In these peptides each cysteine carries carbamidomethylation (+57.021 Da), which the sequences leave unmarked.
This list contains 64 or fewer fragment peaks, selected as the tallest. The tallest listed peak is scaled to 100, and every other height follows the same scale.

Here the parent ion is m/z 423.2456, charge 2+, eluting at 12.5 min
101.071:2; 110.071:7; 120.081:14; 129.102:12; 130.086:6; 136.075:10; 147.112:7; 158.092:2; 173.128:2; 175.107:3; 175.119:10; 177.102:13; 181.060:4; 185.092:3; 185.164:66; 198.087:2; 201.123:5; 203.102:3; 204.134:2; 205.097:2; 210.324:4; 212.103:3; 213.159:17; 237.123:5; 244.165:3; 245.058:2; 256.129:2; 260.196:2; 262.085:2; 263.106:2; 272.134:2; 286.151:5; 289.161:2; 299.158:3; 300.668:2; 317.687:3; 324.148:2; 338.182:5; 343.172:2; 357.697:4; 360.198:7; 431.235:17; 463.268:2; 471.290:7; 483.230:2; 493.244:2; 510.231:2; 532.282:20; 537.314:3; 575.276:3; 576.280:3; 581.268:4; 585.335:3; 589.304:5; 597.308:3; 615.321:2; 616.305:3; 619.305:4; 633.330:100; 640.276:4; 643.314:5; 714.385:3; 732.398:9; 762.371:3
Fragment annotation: y1 (175.119) | y2 (289.161) | y3 (360.198) | y4 (431.235) | y5 (532.282) | y6 (633.330) | y7 (732.398) | b2 (213.159) | y1-NH3 (158.092) | y2-NH3 (272.134) | y3-NH3 (343.172) | y6-H2O (615.321) | y6-NH3 (616.305) | y7-H2O (714.385) | y7-H2O²⁺ (357.697) | a2 (185.164) | internal-VT-CO (173.128) | internal-TT-CO (175.107) | internal-TT-H2O (185.092) | internal-VT (201.123) | internal-TT (203.102)
Best match: LVTTAANR (near certain)
Chemical formula: C35H64N12O12
Precursor error: -0.0 ppm
Backbone bonds with an ion: 7 of 7
Protein: Trifunctional enzyme subunit beta, mitochondrial (LOC116287320, A0A6P8HB05)

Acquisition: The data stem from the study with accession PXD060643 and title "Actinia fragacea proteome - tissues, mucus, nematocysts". organism=Actinia fragacea. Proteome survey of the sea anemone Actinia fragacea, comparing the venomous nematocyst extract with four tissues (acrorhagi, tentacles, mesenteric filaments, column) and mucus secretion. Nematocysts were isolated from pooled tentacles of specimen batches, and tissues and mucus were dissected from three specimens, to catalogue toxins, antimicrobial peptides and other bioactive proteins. Recorded for this sample: material: nematocysts; extract: SDT buffer protein extract, trypsin digest. The enzyme used for digestion was trypsin. Spectra from Q Exactive HF.